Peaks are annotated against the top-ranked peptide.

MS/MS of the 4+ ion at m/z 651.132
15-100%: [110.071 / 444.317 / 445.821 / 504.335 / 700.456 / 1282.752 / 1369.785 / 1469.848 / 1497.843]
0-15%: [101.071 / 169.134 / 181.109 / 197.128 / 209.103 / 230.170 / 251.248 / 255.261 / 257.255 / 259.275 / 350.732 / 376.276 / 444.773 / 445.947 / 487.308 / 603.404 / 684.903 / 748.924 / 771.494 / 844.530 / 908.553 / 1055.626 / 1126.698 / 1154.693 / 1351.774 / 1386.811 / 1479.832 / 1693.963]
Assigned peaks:
1497.843  b9+
700.456  y4+
110.071  immonium H
1369.785  b8+
1282.752  b7+
1469.848  a9+
504.335  y2+
1055.626  b5+
1154.693  b6+
1479.832  b9-H2O+
771.494  y5+
230.170  cleaved tag
1693.963  b11+
844.530  b3+
1351.774  b8-H2O+
1126.698  a6+
376.276  y1+
169.134  PV-CO internal
603.404  y3+
209.103  HA internal
181.109  HA-CO internal
908.553  y6+
487.308  y2-NH3+
350.732  y4++
101.071  immonium Q
197.128  PV internal
Best candidate: (tmt)-QEK(tmt)PNVQSQPVHAPVQK(tmt)
How sure: very strong
Lower-ranked matches: none
Mods: a TMT 6/10/11-plex tag on the N-terminus, a TMT 6/10/11-plex tag on K3 and a TMT 6/10/11-plex tag on K17
Formula: C107[13C]12H196N29[15N]3O32
Calculated mass: 2600.5007 Da
Bond coverage: 12 of 16
Taxon: Mytilus galloprovincialis
Observed mass: 2600.499 Da

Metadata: Sample organism: Mytilus galloprovincialis. Sample details: run type: fraction series; material: gills; mixed conditions: control, solvent control (acetone) and TDCPP 10 µg/L at 7 and 28 days; extract: high pH reversed-phase peptide fraction; fraction: fraction 7. Proteolysis was carried out with trypsin. The instrument in this experiment was LTQ Orbitrap Elite.